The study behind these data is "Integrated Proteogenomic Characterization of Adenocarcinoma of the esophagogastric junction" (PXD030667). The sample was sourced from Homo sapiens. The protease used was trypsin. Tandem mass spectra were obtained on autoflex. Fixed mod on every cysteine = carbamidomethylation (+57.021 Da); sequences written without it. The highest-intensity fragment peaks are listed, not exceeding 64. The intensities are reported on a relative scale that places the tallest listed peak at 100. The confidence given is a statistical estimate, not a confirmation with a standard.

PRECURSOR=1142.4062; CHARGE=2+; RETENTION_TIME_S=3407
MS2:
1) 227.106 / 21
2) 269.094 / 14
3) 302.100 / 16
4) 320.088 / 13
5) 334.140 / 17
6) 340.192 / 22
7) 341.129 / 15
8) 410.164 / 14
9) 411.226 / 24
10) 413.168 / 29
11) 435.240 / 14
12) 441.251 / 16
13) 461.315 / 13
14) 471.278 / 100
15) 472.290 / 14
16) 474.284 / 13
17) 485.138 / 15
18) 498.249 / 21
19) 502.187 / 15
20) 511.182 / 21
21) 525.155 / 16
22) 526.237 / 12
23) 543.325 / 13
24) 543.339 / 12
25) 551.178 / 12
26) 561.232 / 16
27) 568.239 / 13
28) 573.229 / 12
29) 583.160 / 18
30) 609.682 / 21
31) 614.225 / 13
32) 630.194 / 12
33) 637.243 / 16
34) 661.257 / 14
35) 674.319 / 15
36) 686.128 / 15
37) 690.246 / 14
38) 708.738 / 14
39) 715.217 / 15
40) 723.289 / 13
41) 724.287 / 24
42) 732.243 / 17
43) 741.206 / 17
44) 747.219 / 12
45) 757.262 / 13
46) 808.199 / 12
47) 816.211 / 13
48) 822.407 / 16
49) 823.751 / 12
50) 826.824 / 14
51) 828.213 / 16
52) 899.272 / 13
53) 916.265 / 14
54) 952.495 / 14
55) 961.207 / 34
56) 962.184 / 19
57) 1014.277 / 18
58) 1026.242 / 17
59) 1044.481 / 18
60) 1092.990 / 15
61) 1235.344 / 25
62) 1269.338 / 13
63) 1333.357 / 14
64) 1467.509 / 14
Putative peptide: GDM(ox)S(ph)DEDDENEFFDAPEII (prob. 0.40)
Measured neutral mass: 2282.798 Da
Labelled peaks:
b3	320.088
y4	471.278
b8	961.207
b11-H3PO4	1235.344
b11-CH4SO	1269.338
b11	1333.357